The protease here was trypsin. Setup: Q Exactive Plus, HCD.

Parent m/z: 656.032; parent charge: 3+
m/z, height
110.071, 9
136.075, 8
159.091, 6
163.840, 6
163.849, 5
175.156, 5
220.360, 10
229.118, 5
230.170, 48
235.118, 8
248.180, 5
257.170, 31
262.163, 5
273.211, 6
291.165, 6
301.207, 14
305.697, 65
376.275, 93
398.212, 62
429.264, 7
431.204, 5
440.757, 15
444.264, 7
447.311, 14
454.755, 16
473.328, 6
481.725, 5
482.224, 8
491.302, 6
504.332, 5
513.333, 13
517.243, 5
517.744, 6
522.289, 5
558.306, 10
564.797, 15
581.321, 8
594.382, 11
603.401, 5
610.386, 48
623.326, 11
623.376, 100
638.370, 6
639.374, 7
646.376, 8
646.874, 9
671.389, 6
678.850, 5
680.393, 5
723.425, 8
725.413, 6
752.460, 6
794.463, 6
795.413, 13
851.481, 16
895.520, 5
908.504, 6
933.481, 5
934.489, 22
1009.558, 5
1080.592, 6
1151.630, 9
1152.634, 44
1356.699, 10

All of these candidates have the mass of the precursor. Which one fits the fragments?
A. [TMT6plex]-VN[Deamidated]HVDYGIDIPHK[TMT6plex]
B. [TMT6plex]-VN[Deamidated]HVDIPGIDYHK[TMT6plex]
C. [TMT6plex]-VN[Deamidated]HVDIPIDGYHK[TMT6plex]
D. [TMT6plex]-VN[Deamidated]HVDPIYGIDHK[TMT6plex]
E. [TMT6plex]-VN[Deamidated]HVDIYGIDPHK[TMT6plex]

The answer is [TMT6plex]-VN[Deamidated]HVDIYGIDPHK[TMT6plex], option E.

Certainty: confident, 98%
Annotated peaks:
110.071  immonium H
136.075  immonium Y
229.118  DI internal
230.170  whole tag
235.118  PH internal
257.170  y_2++
291.165  b_3++
305.697  y_3++
376.275  y_1
398.212  b_5++
444.264  b_2
454.755  b_6++
513.333  y_2
564.797  b_8++
581.321  b_3
610.386  y_3
678.850  b_10++
680.393  b_4
725.413  y_4
795.413  b_5
895.520  y_6
908.504  b_6
1356.699  b_10